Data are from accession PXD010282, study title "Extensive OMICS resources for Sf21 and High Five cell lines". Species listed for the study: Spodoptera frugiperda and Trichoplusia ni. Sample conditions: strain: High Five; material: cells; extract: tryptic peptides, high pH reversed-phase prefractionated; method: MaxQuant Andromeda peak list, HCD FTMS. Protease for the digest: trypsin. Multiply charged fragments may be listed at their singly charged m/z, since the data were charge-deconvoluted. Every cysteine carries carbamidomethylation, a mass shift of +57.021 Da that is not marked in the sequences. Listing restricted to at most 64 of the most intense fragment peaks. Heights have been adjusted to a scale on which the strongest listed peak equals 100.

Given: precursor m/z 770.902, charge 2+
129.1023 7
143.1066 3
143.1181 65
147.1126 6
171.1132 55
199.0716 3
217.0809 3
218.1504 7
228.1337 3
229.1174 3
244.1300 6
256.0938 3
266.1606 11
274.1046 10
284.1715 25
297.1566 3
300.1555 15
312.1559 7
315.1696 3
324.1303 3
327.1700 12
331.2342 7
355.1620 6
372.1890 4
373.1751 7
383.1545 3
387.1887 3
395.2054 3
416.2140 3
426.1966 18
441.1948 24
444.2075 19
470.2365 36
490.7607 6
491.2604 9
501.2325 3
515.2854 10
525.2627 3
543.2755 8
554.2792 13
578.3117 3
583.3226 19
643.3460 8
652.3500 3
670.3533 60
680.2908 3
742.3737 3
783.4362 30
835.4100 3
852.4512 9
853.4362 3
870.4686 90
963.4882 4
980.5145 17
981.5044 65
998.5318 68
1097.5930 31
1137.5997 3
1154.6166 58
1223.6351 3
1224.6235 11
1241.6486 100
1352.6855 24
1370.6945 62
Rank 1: AVESGVQSLSLGEHK
Match probability: 0.99
Elemental formula: C65H109N19O24 | Intensity explained: 90% | Backbone bonds with an ion: 12 of 14 | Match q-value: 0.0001 | Precursor neutral mass: 1539.789 Da
Peaks accounted for: 1241.6486 -> y12, 870.4686 -> y8, 998.5318 -> y9, 143.1181 -> a2, 981.5044 -> y9-NH3, 1370.6945 -> y13, 670.3533 -> y6, 1154.6166 -> y11, 171.1132 -> b2, 470.2365 -> y4, 1097.5930 -> y10, 783.4362 -> y7, 284.1715 -> y2, 1352.6855 -> y13-H2O, 444.2075 -> b5, 583.3226 -> y5, 426.1966 -> b5-H2O, 980.5145 -> y9-H2O, 300.1555 -> b3, 266.1606 -> y2-H2O, 1224.6235 -> y12-NH3, 274.1046 -> int(ESG), 515.2854 -> a6, 852.4512 -> y8-H2O, 491.2604 -> y9-NH3++, 543.2755 -> b6, 129.1023 -> y1-H2O, 373.1751 -> int(VESG), 147.1126 -> y1, 490.7607 -> y9-H2O++, 244.1300 -> int(SGV), 372.1890 -> int(SGVQ), 853.4362 -> b9-H2O, 416.2140 -> a5, 652.3500 -> y6-H2O, 217.0809 -> int(ES), 199.0716 -> int(ES-H2O), 324.1303 -> int(GEH), 229.1174 -> int(VE), 1223.6351 -> y12-H2O, 387.1887 -> b4, 1137.5997 -> y11-NH3, 525.2627 -> b6-H2O, 228.1337 -> int(VQ), 395.2054 -> y3-H2O, 256.0938 -> int(ESG-H2O)